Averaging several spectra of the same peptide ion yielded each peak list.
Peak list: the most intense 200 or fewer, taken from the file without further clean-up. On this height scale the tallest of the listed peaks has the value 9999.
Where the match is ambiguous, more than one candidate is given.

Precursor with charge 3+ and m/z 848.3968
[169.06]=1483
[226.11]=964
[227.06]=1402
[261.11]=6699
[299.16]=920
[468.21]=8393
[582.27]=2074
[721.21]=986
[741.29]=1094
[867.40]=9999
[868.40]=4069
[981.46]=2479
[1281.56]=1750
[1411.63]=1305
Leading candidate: LFMSEN[+0.9840]PAELEDWLGDLNPHSK, probability 0.30; or LFMSENPAELEDWLGDLN[+0.9840]PHSK, probability 0.30; or other, probability 0.40
The peaks do not settle the modification site.
Assigned peaks (first sequence): [(261.11, "b2"), (468.21, "y4"), (582.27, "y5"), (867.40, "y8"), (868.40, "y8+i"), (981.46, "b17^2"), (1281.56, "y11")]

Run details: The specimen is from Zea mays. Fragmentation technique: HCD. Fragment masses are of low resolution, good to about 0.5 m/z.